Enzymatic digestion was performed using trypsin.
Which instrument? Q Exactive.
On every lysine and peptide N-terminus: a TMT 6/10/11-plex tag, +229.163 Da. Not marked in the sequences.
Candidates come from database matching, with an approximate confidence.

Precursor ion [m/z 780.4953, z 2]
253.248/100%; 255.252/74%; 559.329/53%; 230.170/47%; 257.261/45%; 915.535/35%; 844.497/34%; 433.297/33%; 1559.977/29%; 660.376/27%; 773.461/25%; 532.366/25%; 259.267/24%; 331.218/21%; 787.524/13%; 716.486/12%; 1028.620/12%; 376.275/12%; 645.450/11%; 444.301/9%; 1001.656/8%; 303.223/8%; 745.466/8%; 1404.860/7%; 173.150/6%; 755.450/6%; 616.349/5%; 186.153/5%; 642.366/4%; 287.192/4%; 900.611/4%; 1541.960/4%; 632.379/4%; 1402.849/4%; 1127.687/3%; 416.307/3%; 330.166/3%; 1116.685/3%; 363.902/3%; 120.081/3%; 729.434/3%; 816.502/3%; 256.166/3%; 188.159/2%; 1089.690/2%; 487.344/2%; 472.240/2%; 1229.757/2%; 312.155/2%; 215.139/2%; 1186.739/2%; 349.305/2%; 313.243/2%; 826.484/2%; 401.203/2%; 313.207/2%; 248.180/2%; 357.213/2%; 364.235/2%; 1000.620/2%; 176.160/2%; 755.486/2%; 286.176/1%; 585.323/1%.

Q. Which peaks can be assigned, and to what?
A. 559.329 b3; 230.170 cleaved tag; 915.535 b7; 844.497 b6; 433.297 y2; 1559.977 parent; 660.376 b4; 773.461 b5; 532.366 y3; 331.218 b1; 787.524 y6; 716.486 y5; 1028.620 b8; 376.275 y1; 645.450 y4; 444.301 b2; 1001.656 y8; 303.223 a1; 745.466 a5; 755.450 b5-H2O; 642.366 b4-H2O; 900.611 y7; 632.379 a4; 1127.687 b9; 416.307 a2; 330.166 internal-LDT; 1116.685 y9; 816.502 a6; 256.166 internal-LAA; 1229.757 y10; 312.155 internal-LDT-H2O; 215.139 internal-TL; 826.484 b6-H2O; 401.203 internal-DTLA; 357.213 internal-TLAA; 1000.620 a8; 286.176 internal-TLA

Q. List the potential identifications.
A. TLDTLAAIVGK
Confidence: 99%